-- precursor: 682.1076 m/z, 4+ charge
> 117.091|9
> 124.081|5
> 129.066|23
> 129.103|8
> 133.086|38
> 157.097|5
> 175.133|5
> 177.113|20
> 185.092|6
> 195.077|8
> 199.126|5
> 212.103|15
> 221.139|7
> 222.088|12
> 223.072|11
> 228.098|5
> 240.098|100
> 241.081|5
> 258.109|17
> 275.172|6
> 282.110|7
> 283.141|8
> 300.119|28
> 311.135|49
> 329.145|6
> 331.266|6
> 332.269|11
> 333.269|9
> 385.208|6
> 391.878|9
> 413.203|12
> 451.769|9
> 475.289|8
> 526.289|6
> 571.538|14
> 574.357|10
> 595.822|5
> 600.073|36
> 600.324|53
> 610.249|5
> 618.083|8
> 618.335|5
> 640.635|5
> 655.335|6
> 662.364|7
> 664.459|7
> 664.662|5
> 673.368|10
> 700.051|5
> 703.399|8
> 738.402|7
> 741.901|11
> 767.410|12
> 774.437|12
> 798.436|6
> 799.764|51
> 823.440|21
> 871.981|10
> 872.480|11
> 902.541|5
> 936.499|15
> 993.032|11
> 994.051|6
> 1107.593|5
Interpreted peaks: 275.172 y3, 475.289 y5, 574.357 y6, 703.399 y7, 774.437 y8, 902.541 y9, 451.769 y9^2+, 673.368 y13^2+, 741.901 y14^2+, 798.436 y15^2+, 871.981 y16^2+, 936.499 y17^2+, 993.032 y18^2+, 662.364 y18^3+, 700.051 y19^3+, 738.402 y20^3+, 767.410 y21^3+, 799.764 y22^3+, 600.073 y22^4+, 823.440 y23^3+, 258.109 b2, 329.145 b3, 129.103 y1-H2O, 240.098 b2-H2O, 241.081 b2-NH3, 311.135 b3-H2O, 610.249 b6-H2O, 129.066 int. GA, 157.097 int. PS-CO, 185.092 int. PS, 282.110 int. PSD-H2O, 300.119 int. PSD, 413.203 int. PSDL, 526.289 int. PSDLL, 655.335 int. PSDLLE, 600.324 y22^4+ isotope, 872.480 y16^2+ isotope
Candidate: EQAPSDLLEFLHSQIDKAEVSIGAK, firm, 99%
Precursor mass error: +1.6 ppm
Cleavages seen: 17 of 24
Protein match: Chondroitin sulfate N-acetylgalactosaminyltransferase 2 (CSGALNACT2, Q8N6G5)
Organism: Homo sapiens

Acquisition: Organism: Homo sapiens. Digestion of the proteins employed trypsin. Dissociation method: HCD.